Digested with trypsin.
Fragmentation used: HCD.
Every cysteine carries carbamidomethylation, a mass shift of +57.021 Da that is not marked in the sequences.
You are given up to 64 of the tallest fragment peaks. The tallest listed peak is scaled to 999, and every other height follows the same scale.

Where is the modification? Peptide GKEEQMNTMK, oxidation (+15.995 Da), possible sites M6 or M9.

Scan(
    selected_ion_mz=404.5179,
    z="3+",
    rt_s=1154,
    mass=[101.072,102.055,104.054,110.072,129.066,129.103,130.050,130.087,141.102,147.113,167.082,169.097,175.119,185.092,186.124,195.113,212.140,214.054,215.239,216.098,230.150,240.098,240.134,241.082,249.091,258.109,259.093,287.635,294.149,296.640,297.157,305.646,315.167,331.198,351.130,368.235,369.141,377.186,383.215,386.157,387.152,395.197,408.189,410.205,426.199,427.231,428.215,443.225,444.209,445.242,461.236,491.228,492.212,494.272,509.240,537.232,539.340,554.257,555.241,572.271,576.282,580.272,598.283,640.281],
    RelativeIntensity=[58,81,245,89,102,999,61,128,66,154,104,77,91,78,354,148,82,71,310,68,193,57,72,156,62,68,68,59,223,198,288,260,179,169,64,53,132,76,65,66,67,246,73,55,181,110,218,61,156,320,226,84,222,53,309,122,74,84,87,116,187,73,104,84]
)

The evidence from y2 at 294.149, y3 at 395.197 and y4 at 509.240 fits M9 and not M6. The modification sits at M9, so the peptide is GKEEQMNTM(ox)K.

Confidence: 0.99
Labelled peaks:
101.072,imm. Q
102.055,imm. E
104.054,imm. M
129.103,y1-18
130.087,y1-17
147.113,y1
169.097,b2-17
186.124,b2
230.150,y2-64
294.149,y2
297.157,b3-18
315.167,b3
331.198,y3-64
369.141,internal EEQ-18
377.186,y3-18
387.152,internal EEQ
395.197,y3
426.199,b4-18
444.209,b4
445.242,y4-64
491.228,y4-18
492.212,y4-17
509.240,y4
554.257,b5-18
555.241,b5-17
572.271,b5
576.282,y5-64
640.281,y5